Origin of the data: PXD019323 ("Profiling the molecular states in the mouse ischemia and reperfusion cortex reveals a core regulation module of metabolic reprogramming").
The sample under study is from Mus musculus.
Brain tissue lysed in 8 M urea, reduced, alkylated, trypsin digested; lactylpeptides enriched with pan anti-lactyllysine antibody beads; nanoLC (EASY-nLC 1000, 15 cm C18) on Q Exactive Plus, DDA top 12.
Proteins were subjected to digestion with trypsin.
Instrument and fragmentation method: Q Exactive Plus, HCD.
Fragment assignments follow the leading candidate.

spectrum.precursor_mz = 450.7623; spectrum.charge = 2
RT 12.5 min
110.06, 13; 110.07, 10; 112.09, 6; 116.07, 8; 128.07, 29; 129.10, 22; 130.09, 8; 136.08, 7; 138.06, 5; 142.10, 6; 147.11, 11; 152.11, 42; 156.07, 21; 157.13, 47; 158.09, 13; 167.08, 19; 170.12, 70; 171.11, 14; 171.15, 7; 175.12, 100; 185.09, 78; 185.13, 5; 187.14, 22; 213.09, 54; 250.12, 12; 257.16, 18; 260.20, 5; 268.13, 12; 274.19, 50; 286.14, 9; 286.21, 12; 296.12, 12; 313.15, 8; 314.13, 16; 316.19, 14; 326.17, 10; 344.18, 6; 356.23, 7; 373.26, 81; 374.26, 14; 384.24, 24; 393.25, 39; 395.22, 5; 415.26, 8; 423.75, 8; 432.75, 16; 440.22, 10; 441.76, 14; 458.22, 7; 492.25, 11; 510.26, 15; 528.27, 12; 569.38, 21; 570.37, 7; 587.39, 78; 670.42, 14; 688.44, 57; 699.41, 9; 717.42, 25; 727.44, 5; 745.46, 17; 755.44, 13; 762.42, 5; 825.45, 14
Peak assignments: y(1) = 175.12, y(2) = 274.19, y(3) = 373.26, y(4) = 587.39, y(5) = 688.44, y(6)++ = 393.25, b(2) = 213.09, b(3) = 314.13, b(4) = 528.27, y(1)-NH3 = 158.09, y(2)-NH3 = 257.16, y(3)-NH3 = 356.23, y(4)-H2O = 569.38, y(5)-H2O = 670.42, y(6)-H2O++ = 384.24, b(3)-H2O = 296.12, b(4)-H2O = 510.26, a(2) = 185.09, a(3) = 286.14, precursor-H2O++ = 441.76, int(TK[hydroxyisobutyryl]) = 316.19, int(TK[hydroxyisobutyryl]V) = 415.26, imm R-NH3 = 112.09
ID: DPTK[hydroxyisobutyryl]VVR (confidence 0.90)
Elemental formula: C39H69N11O13
Share of listed intensity explained: 55%
Bond coverage: 6 of 6
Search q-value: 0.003
Residues the ladder does not order: none